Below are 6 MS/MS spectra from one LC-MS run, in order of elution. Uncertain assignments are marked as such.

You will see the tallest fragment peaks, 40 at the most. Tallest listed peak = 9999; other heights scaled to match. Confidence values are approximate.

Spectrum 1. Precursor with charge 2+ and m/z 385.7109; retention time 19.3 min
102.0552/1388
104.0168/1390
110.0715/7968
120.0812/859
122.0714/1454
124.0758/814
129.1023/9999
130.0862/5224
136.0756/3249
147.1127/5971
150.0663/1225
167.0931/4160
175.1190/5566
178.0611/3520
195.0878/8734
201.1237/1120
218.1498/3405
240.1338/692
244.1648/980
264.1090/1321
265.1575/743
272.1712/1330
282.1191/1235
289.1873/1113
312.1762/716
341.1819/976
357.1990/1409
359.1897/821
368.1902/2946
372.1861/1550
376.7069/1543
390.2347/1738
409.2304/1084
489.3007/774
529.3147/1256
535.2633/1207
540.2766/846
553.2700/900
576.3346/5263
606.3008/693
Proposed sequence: GHSVTAAK
Confidence in the match: 99%
Fragment assignments: 129.10 (y1-H2O), 195.09 (b2), 110.07 (H immonium), 147.11 (y1), 576.33 (y6), 130.09 (y1-NH3), 167.09 (a2), 218.15 (y2), 390.23 (y4), 376.71 (parent-H2O++), 357.20 (y7++), 264.11 (b3-H2O), 282.12 (b3), 535.26 (b6-H2O), 201.12 (y2-NH3), 289.19 (y3), 553.27 (b6), 359.19 (internal-SVTA), 489.30 (y5), 606.30 (b7-H2O)

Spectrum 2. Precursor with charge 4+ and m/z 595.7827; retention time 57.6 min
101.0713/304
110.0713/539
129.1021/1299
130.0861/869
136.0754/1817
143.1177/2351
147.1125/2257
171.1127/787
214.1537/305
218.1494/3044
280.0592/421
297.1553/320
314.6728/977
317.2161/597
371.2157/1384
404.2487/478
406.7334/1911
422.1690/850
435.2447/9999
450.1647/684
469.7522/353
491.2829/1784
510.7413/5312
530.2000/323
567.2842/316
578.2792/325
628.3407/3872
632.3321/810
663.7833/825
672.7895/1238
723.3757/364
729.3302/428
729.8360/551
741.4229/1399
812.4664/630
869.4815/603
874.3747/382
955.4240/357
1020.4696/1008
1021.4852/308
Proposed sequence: unidentified

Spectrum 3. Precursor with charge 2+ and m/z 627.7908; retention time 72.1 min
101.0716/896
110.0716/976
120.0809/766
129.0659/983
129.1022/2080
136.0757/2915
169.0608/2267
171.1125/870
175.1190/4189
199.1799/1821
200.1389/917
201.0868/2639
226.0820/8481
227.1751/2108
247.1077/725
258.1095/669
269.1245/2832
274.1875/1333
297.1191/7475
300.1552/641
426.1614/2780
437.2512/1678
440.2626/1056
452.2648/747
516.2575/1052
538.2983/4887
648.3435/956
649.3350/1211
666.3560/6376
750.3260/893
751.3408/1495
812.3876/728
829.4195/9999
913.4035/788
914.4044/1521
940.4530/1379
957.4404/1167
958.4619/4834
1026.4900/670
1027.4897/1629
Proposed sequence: AN[-17.0265]GAEYQTYVR
Confidence in the match: 75%
Fragment assignments: 829.42 (y6), 226.08 (b3), 297.12 (b4), 666.36 (y5), 538.30 (y4), 958.46 (y7), 175.12 (y1), 136.08 (Y immonium), 269.12 (a4), 426.16 (b5), 201.09 (internal-AE), 169.06 (b2), 437.25 (y3), 940.45 (y7-H2O), 274.19 (y2), 649.34 (y5-NH3), 129.07 (internal-GA), 648.34 (y5-H2O), 101.07 (Q immonium), 812.39 (y6-NH3), 258.11 (internal-GAE)

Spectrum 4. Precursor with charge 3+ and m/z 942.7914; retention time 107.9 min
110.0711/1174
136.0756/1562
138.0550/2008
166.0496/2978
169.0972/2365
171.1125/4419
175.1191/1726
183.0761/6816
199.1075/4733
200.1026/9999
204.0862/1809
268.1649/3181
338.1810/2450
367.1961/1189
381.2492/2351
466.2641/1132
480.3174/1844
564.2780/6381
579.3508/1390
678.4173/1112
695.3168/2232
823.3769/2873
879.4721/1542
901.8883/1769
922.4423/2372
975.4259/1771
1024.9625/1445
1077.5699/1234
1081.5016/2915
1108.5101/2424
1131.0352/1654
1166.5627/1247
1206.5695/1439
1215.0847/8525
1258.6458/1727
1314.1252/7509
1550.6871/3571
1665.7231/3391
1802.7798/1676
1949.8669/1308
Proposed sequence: AQPTPAVLVFHN[+0.9840]GQEQGEVQMPEYR
Confidence in the match: 98%
Fragment assignments: 200.10 (b2), 1215.08 (y21++), 1314.13 (y23++), 183.08 (b2-NH3), 564.28 (y4), 199.11 (internal-PT), 171.11 (internal-AV), 1550.69 (y13), 1665.72 (y14), 268.16 (internal-PAV), 1081.50 (y18++), 823.38 (y6), 338.18 (y2), 1108.51 (y9), 922.44 (y7), 169.10 (internal-PA), 381.25 (internal-PAVL), 695.32 (y5), 480.32 (internal-PAVLV), 975.43 (y16++), 901.89 (y15++), 1258.65 (b12-H2O), 175.12 (y1), 1802.78 (y15), 1131.04 (y19++), 136.08 (Y immonium), 1024.96 (y17++), 1206.57 (y21-NH3++), 579.35 (internal-PTPAVL), 1949.87 (y16), 1166.56 (y20++), 367.20 (internal-PTPA), 110.07 (H immonium), 466.26 (internal-PTPAV)

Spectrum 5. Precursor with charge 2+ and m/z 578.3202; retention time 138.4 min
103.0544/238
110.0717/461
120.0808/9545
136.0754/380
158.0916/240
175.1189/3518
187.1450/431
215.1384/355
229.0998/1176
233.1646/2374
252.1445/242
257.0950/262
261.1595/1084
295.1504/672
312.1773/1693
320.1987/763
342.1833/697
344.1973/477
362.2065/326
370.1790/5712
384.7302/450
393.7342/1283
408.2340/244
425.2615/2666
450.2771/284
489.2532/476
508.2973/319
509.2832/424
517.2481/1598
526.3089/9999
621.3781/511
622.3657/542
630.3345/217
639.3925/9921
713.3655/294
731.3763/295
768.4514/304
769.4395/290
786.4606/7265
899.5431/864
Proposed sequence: C[+39.9949]LLFLTLHR
Confidence in the match: 75%
Fragment assignments: 526.31 (y4), 639.39 (y5), 120.08 (F immonium), 786.46 (y6), 370.18 (b3), 175.12 (y1), 425.26 (y3), 233.16 (internal-LF-CO), 312.18 (y2), 517.25 (b4), 393.73 (y6++), 229.10 (a2), 261.16 (internal-LF), 899.54 (y7), 320.20 (y5++), 342.18 (a3), 295.15 (y2-NH3), 622.37 (y5-NH3), 621.38 (y5-H2O), 344.20 (internal-FLT-H2O), 489.25 (a4), 110.07 (H immonium), 384.73 (y6-H2O++), 187.15 (internal-LT-CO), 509.28 (y4-NH3), 215.14 (internal-LT), 362.21 (internal-FLT), 508.30 (y4-H2O), 768.45 (y6-H2O), 731.38 (b6), 713.37 (b6-H2O), 769.44 (y6-NH3), 450.28 (y7++), 257.10 (b2), 408.23 (y3-NH3), 158.09 (y1-NH3), 630.33 (b5)

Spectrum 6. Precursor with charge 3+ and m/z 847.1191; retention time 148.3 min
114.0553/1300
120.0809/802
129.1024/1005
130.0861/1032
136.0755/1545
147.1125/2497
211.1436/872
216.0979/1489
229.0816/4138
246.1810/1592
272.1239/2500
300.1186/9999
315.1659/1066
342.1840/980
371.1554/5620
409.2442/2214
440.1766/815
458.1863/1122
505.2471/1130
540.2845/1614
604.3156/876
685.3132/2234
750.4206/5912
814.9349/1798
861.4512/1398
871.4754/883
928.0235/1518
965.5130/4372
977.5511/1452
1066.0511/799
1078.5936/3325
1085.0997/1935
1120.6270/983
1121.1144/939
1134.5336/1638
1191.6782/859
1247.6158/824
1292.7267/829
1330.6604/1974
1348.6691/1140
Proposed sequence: TGHC[+57.0215]KVLLEKLQTVENEVNGLR at M+2
Confidence in the match: 60%
Fragment assignments: 750.42 (y13++), 814.93 (y14++), 928.02 (y16++), 977.55 (y17++), 871.48 (y15++)

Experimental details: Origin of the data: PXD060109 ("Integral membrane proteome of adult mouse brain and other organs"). Sample: Mus musculus. Conditions of this sample: genotype: wild type; material: intestine; extract: integral membrane fraction (carbonate-extracted); time: adult. Digestion enzyme: trypsin.